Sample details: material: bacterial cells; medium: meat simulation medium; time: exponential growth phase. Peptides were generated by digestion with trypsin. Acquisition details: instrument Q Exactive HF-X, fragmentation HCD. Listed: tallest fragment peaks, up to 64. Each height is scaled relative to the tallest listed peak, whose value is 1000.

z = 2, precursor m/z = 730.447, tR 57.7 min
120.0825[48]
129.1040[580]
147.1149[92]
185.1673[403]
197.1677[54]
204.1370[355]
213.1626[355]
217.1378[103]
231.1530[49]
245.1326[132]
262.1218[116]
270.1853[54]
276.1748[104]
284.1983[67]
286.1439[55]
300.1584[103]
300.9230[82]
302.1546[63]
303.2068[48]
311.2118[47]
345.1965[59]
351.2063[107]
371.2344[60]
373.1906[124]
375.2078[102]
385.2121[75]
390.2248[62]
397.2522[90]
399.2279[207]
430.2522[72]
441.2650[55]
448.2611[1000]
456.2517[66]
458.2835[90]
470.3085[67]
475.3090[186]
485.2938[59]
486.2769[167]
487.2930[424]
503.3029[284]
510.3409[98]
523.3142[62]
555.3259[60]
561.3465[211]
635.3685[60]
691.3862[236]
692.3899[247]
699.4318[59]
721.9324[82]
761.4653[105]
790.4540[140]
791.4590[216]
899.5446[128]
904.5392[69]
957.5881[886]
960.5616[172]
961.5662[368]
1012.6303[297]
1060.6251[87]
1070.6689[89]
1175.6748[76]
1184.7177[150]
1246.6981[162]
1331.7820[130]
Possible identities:
* KFNLPVTVLPFGK [99%]
Modified residues: none
Formula: C72H114N16O16
Calculated monoisotopic mass: 1458.8599 Da
Explained intensity: 57%
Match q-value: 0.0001
Protein: Alpha-keto-acid decarboxylase (RAK27_02495, A0AAW9JPW6)
Position in protein: 231-243
Neutral mass: 1458.879 Da
Annotated peaks: 120.08 = imm F, 129.10 = y1-H2O, 147.11 = y1, 204.14 = y2, 217.14 = int(PF-CO), 245.13 = int(PF), 262.12 = int(FN), 276.17 = b2, 302.15 = int(PFG), 351.21 = y3, 373.19 = b3-NH3, 375.21 = int(FNL), 397.25 = int(PVTV), 430.25 = y4-H2O, 448.26 = y4, 475.31 = a4, 485.29 = b4-H2O, 486.28 = b4-NH3, 503.30 = b4, 561.35 = y5, 699.43 = b6, 721.93 = precursor-NH3++, 761.47 = y7, 899.54 = b8, 957.59 = y9, 1012.63 = b9, 1070.67 = y10, 1184.72 = y11, 1331.78 = y12
Probable second peptide in the scan: VLADVGLVGFPSVGK (2+), giving 213.16 = b2, 284.20 = b3, 303.21 = y3, 399.23 = b4, 487.29 = y5, 691.39 = y7, 790.45 = y8, 960.56 = y10